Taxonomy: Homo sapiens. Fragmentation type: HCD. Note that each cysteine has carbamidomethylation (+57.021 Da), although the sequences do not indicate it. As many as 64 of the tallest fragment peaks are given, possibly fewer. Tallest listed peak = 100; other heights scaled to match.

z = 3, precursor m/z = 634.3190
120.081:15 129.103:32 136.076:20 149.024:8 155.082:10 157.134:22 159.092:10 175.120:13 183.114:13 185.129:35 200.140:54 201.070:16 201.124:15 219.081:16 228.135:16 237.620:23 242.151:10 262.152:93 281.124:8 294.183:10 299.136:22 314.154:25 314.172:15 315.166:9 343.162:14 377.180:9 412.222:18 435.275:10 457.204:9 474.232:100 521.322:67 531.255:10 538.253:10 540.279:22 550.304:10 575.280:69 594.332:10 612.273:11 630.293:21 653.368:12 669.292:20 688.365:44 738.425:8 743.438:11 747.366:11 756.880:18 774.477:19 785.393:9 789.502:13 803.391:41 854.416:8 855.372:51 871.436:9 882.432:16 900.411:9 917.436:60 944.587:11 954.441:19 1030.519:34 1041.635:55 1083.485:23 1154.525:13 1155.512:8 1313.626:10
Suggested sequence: MSLPSNLQLNDLTPDSR (99%)
PTMs: none; Theoretical neutral mass: 1899.9360 Da; Precursor mass error: -0.4 ppm; Share of listed intensity explained: 57%; Backbone bonds with an ion: 12 of 16; From protein: Transmembrane protein 25 (TMEM25, Q86YD3); Location: 296-312; Precursor neutral mass: 1899.935 Da; Stretches of unproven order: M1-S2, P4-N6, L7-Q8
Marked peaks: y1+ = 175.120; SL-H2O internal = 183.114; NL-CO internal = 200.140; b2-H2O+ = 201.070; SL internal = 201.124; b2+ = 219.081; NL internal = 228.135; y4++ = 237.620; LQ internal = 242.151; y2+ = 262.152; PSN-H2O internal = 281.124; PSN internal = 299.136; b3-H2O+ = 314.154; SNL internal = 315.166; LND internal = 343.162; y3+ = 377.180; LPSN internal = 412.222; y4-NH3+ = 457.204; y4+ = 474.232; PSNLQ internal = 540.279; y5+ = 575.280; b6+ = 630.293; PSNLQL internal = 653.368; y6+ = 688.365; y14++ = 785.393; y7+ = 803.391; b8-NH3+ = 854.416; b8+ = 871.436; y8-NH3+ = 900.411; y8+ = 917.436; y9+ = 1030.519